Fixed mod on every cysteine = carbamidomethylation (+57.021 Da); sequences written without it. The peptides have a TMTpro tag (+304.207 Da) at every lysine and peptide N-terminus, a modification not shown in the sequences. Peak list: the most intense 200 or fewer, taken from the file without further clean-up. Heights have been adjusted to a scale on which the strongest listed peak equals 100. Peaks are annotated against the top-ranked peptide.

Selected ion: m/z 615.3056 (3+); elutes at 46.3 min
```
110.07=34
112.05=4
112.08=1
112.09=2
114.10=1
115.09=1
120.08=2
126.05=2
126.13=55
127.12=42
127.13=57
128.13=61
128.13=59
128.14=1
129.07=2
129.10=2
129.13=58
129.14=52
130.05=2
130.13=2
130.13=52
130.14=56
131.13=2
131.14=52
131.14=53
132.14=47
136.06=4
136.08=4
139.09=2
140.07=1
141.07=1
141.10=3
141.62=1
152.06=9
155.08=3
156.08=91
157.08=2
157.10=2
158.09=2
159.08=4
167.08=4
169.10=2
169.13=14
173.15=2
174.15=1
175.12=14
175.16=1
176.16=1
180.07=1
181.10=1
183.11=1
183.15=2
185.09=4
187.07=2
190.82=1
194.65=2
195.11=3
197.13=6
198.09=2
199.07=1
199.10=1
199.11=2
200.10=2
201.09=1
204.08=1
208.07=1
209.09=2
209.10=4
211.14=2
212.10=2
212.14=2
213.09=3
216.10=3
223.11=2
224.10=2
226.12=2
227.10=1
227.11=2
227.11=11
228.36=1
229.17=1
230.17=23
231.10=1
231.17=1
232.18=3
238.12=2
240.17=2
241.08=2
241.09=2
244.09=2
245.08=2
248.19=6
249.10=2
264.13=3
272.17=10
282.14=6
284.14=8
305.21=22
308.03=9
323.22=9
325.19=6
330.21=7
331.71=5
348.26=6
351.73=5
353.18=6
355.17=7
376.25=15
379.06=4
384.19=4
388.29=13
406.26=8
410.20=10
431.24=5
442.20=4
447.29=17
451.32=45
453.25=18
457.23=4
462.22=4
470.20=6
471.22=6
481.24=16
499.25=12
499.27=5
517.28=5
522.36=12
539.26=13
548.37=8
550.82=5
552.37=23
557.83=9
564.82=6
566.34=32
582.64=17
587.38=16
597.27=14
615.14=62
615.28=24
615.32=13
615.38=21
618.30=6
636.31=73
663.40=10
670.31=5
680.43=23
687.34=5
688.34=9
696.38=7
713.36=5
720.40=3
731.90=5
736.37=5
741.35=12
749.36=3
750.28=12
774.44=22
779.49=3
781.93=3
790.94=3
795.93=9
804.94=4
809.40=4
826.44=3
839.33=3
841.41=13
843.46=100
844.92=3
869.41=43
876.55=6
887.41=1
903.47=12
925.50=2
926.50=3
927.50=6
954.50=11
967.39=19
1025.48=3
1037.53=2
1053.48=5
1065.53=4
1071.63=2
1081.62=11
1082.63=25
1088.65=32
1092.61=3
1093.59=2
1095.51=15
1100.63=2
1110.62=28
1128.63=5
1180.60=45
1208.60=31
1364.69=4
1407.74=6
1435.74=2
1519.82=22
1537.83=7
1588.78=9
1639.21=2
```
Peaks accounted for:
- 156.08: y1 +H
- 227.11: y2 +A
- 284.14: y3 +G
- 355.17: y4 +A
- 442.20: y5 +S
- 539.26: y6 +P
- 636.31: y7 +P
- 903.47: y10 +PGI
- 406.26: b1 +T
- 330.21: b3 2+ +PR
- 774.44: b4 +D
- 471.22: b5 2+ +S[Phospho]
- 1095.51: b7 +PG
- 1208.60: b8 +I
- 809.40: b13 2+
- 844.92: b14 2+ +A
- 209.10: y2-H2O
- 618.30: y7-H2O
- 843.46: b5-H3PO4
- 462.22: b5-H2O 2+
- 499.27: b7-H3PO4 2+
- 1110.62: b8-H3PO4
- 696.38: b11-H3PO4 2+
- 736.37: b11-H2O 2+
- 731.90: b12-H3PO4 2+
- 1519.82: b13-H3PO4
- 795.93: b14-H3PO4 2+
- 1180.60: a8
- 582.64: prec-H3PO4 3+
- 129.07: int. AG
- 141.07: int. SA-H2O
- 155.08: int. PG
- 157.10: int. PS-CO
- 159.08: int. SA
- 167.08: int. PS-H2O
- 183.15: int. IP-CO
- 185.09: int. PS
- 195.11: int. PP
- 198.09: int. SAG-H2O
- 200.10: int. AGA
- 211.14: int. IP
- 216.10: int. SAG
- 264.13: int. PPS-H2O
- 282.14: int. PPS
- 353.18: int. PPSA
- 384.19: int. PSAGA
- 410.20: int. PPSAG
- 481.24: int. PPSAGA
- 110.07: immonium H
- 112.09: immonium R-NH3
- 305.21: whole tag
- 126.13: reporter ion
- 127.12: reporter ion
- 127.13: reporter ion
- 128.13: reporter ion
- 128.13: reporter ion
- 128.14: reporter ion
- 129.13: reporter ion
- 129.14: reporter ion
- 130.13: reporter ion
- 130.13: reporter ion
- 130.14: reporter ion
- 131.13: reporter ion
- 131.14: reporter ion
- 131.14: reporter ion
- 132.14: reporter ion
- 157.08: y1 isotope
Hits:
- TPRDS[Phospho]PGIPPSAGAH [99%]
Molecular formula: C70[13C]7H124N21[15N]2O27P
Matched intensity: 59%
Bonds covered: 12 of 14
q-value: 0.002
Source protein: Ribosomal protein S6 kinase alpha-1 (Rps6ka1, P18653)

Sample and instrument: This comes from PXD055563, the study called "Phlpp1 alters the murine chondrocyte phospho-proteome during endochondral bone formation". Species: Mus musculus. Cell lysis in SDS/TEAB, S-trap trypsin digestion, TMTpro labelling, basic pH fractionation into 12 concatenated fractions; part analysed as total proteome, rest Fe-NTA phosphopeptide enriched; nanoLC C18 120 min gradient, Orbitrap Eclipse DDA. Sample details: material: chondrocytes; extract: phosphopeptide enriched (Fe-NTA); fraction: 11. Proteins were digested with trypsin.